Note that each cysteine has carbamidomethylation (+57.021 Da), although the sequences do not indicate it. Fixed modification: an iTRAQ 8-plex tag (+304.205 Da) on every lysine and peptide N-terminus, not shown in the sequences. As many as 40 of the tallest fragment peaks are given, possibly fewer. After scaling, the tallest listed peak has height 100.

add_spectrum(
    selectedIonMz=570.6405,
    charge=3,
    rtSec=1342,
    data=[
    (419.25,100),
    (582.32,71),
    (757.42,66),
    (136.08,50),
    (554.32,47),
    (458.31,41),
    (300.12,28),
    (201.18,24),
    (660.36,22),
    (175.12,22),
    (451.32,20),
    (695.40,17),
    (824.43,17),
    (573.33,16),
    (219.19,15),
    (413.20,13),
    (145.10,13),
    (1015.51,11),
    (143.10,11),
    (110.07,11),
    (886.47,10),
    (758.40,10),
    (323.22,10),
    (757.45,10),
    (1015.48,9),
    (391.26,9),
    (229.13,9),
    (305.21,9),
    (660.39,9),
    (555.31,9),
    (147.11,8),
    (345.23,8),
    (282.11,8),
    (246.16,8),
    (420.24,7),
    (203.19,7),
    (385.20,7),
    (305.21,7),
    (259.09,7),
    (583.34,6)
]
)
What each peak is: y1 175.12, y2 246.16, y3 345.23, y4 458.31, y5 573.33, y6 660.36, y7 757.42, y8 886.47, y9 1015.51, b1 419.25, b2 582.32, b3 695.40, y2-NH3 229.13, a1 391.26, a2 554.32, internal EE 259.09, internal PSD-H2O 282.11, internal PSD 300.12, internal PSDL 413.20, imm. Y 136.08
Best match: NYLEEPSDLVAR (99%)
Theoretical neutral mass: 1708.8939 Da
Precursor error: +3.4 ppm
Share of listed intensity explained: 72%
Cleavages seen: 11 of 11
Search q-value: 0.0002
Observed mass: 1708.900 Da
Order taken from the database: none

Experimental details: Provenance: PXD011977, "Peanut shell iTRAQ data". Origin (species): Arachis hypogaea. Sample conditions: run type: fraction series; material: shell; extract: high-pH reversed-phase peptide fraction; itraq channels: mixed treatment conditions. The protease used was trypsin. Spectra were acquired on TripleTOF 5600.